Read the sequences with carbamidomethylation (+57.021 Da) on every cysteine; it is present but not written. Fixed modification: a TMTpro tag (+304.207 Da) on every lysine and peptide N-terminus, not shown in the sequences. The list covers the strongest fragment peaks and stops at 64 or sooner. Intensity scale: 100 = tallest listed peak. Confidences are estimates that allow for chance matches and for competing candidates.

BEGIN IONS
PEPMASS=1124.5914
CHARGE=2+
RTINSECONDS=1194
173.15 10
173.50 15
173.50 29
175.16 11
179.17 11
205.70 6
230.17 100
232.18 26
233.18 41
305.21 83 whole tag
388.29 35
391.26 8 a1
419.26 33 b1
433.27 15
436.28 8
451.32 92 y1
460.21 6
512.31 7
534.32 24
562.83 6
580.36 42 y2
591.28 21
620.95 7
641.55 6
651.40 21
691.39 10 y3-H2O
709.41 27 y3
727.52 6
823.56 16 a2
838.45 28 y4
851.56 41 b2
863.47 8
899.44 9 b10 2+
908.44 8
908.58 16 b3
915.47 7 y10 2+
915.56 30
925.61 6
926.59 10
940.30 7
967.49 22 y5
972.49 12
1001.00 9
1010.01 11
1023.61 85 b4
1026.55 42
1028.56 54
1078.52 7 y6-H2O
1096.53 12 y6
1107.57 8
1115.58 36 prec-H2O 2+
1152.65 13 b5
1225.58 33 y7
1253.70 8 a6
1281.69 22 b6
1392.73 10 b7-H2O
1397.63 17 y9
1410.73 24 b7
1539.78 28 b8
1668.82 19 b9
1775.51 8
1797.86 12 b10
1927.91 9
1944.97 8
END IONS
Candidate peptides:
* NKGDEEEEEEK	firm, 99%
Mods: only the fixed ones
Chemical formula: C76[13C]21H157N17[15N]6O36
Precursor mass error: -0.3 ppm
Intensity explained: 54%
Backbone bonds with an ion: 10 of 10
Organism: Rattus norvegicus
Measured neutral mass: 2247.168 Da
Order taken from the database: none

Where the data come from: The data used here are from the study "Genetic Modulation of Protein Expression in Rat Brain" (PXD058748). Source organism: Rattus norvegicus. Experimental condition: material: whole brain. Peptides were produced with trypsin as the protease. Instrument: Orbitrap Fusion; fragmentation: HCD.